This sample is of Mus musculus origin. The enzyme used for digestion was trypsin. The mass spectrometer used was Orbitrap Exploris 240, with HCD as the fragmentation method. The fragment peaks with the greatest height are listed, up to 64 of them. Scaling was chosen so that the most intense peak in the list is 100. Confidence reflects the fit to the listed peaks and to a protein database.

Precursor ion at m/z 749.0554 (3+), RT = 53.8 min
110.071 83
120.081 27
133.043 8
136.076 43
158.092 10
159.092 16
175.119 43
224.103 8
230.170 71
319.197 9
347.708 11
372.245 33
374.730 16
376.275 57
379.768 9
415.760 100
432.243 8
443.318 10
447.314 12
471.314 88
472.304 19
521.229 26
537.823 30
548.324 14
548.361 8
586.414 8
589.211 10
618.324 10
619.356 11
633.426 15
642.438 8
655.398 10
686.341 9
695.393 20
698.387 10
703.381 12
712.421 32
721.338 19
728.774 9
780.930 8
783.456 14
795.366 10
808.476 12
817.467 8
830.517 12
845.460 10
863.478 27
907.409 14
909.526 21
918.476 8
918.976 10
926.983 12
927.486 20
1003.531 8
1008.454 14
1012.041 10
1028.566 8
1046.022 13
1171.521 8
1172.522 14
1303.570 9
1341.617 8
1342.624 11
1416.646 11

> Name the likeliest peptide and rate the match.
[TMT6plex]-K[TMT6plex]GADIMYTGTLDC[Carbamidomethyl]WR (prob. 0.99)

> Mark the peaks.
175.12 (y1 +R); 521.23 (y3 +C[Carbamidomethyl]W); 907.41 (y7); 1008.45 (y8 +T); 1171.52 (y9 +Y); 830.52 (b4); 415.76 (b4^2+); 472.30 (b5^2+ +I); 537.82 (b6^2+ +M); 619.36 (b7^2+ +Y); 698.39 (b9^2+ +TG); 158.09 (y1-17); 133.04 (immonium C(cam)); 136.08 (immonium Y); 159.09 (immonium W); 230.17 (whole tag)